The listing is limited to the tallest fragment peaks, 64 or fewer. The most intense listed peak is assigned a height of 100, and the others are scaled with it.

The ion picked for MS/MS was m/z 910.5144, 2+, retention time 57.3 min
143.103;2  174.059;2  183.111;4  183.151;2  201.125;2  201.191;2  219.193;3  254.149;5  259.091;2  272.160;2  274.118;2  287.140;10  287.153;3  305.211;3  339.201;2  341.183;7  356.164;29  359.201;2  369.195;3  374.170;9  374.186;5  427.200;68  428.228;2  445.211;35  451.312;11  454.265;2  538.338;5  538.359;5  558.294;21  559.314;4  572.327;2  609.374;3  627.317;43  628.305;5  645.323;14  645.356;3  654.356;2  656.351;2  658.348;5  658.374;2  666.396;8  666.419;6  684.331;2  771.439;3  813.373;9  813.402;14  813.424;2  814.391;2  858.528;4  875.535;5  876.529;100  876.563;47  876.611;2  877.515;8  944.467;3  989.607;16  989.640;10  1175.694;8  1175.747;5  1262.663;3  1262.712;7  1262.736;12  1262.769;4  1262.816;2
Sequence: (ac)-MISALSWIPIGASK(itraq8)
Match confidence: 50%
Close rivals: (ac)-MISAISWIPIGASK(itraq8) (50%)
I/L variants: identical fragment masses.
Neutral mass: 1819.014 Da
Ion assignments (best match): 876.529 y6 | 427.200 b4-H2O | 627.317 b6-H2O | 445.211 b4 | 356.164 b3-H2O | 558.294 b5 | 813.402 b7-H2O | 645.323 b6 | 1262.736 y9 | 451.312 y1 | 287.140 b2 | 989.640 y7 | 374.170 b3 | 1175.694 y8 | 666.419 y4 | 538.359 y2 | 254.149 internal-ISA-H2O | 858.528 y6-H2O | 305.211 intact tag | 272.160 internal-ISA | 174.059 b1 | 274.118 internal-SW | 339.201 internal-PIGA

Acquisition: The sample originates from Arachis hypogaea. Recorded for this sample: run type: fraction series; material: shell; extract: high-pH reversed-phase peptide fraction; itraq channels: mixed treatment conditions. Peptides were generated by digestion with trypsin. Mass spectrometer: TripleTOF 5600.